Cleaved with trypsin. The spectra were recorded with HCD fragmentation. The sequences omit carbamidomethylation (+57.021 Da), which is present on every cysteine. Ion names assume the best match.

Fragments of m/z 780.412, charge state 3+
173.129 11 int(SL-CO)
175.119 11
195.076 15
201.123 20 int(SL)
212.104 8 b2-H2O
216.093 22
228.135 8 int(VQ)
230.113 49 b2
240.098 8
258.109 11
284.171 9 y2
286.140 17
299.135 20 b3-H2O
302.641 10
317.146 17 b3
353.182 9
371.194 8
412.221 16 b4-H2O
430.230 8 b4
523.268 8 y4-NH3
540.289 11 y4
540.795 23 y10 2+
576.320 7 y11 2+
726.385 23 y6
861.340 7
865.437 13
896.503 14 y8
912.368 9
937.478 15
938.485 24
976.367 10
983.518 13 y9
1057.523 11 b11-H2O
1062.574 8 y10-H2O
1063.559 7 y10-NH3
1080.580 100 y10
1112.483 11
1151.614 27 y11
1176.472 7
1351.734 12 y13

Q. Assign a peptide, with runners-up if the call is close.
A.
1. TQSLIDSGSVSLAPSGISVQQHK (0.99)

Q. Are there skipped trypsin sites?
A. No.

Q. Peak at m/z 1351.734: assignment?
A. The signal at m/z 1351.734 corresponds to y13, namely the last 13 residues (SLAPSGISVQQHK), charge 1+.

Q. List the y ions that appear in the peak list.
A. y2, y4, y6, y8, y9, y10, y11 and y13.

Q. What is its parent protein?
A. WD40 repeat domain containing protein (EmuJ_001139000, A0A068YK20), residues 424 to 446.